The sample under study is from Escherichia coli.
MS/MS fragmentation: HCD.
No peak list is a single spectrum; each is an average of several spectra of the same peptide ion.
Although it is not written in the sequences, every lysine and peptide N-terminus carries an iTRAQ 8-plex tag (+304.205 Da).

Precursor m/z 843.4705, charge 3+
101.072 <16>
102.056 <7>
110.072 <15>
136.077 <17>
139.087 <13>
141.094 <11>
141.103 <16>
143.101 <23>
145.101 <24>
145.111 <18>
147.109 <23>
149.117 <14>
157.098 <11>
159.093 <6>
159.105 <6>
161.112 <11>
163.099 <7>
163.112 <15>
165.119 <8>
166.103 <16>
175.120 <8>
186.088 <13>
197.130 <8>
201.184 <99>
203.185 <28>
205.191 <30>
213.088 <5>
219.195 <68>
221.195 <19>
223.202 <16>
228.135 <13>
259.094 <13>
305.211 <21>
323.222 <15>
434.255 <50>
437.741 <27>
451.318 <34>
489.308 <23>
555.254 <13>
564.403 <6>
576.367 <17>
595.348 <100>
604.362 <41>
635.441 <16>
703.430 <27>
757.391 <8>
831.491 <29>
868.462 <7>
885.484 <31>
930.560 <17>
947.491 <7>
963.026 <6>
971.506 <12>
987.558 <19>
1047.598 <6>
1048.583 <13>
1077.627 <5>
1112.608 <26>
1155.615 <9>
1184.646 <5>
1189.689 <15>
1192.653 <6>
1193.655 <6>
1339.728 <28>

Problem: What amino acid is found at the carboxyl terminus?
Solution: Lysine, symbol K.

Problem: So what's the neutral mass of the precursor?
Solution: The calculation (m/z − 1.00728) × 3 returns 2527.390 Da.

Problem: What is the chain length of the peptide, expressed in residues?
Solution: It contains 17 residues.

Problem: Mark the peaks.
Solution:
ion	m/z
y1	451.318
y2	564.403
y3	635.441
y6++	489.308
y8	1189.689
y8++	595.348
y14++	963.026
b1	434.255
b3	604.362
b4	703.430
b5	831.491
b6	930.560
b7	1077.627
b9	1339.728
b14++	947.491
a3	576.367
int(PDRAD)	555.254
imm(Q)	101.072
imm(E)	102.056
intact tag	305.211

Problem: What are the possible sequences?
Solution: EGIVQVFFDPDRADALK (prob. 99%)

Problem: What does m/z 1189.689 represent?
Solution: Peak at m/z 1189.689, assigned y8: the last 8 residues (PDRADALK), charge 1+.

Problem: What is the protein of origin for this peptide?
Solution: Aspartate--tRNA ligase (aspS, P21889), residues 42 to 58.

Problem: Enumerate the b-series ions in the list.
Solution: b1, b3, b4, b5, b6, b7, b9 and b14.

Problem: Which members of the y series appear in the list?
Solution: y1, y2, y3, y6, y8 and y14.